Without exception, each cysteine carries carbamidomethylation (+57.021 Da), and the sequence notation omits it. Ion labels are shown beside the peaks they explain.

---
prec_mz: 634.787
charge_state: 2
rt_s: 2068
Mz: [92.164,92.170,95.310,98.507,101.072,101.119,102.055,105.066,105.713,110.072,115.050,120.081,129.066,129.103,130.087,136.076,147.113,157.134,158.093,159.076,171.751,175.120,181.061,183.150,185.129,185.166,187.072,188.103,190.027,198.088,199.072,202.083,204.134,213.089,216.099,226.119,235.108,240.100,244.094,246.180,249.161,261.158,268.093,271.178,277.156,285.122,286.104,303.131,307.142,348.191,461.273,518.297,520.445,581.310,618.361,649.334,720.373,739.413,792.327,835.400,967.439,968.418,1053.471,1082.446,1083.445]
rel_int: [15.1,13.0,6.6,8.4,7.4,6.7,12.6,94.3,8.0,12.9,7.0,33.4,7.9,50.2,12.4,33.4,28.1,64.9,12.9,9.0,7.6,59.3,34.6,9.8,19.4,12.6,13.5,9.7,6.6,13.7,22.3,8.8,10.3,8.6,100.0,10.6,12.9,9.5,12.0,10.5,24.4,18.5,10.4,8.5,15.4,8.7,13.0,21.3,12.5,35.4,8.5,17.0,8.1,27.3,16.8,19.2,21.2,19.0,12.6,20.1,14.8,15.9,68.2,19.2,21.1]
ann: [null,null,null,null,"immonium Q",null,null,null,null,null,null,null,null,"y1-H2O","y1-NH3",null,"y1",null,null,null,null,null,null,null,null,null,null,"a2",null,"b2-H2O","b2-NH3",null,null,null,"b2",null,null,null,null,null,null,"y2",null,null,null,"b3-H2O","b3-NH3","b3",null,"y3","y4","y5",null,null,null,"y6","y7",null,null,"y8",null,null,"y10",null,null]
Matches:
* SQSMDAMGLSNK 0.99
Theoretical neutral mass: 1267.5537 Da
Intensity explained: 38%
Bond coverage: 10 of 11
Protein's organism: Mus musculus
Residues the ladder does not order: S1-Q2

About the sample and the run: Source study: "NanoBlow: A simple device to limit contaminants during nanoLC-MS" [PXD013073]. Sample source (organism): Mus musculus. Whole mouse brain lysed in SDC, reduced/alkylated, trypsin digested, HLB-SPE cleanup; Easy-nLC 1000 with 7 cm C18-AQ column, 12 or 120 min gradients, Q Exactive positive mode, top-15 DDA HCD. Sample details: material: brain tryptic digest; dose: 100 ng peptide injected. For digestion, trypsin was used. These are HCD spectra acquired on Q Exactive.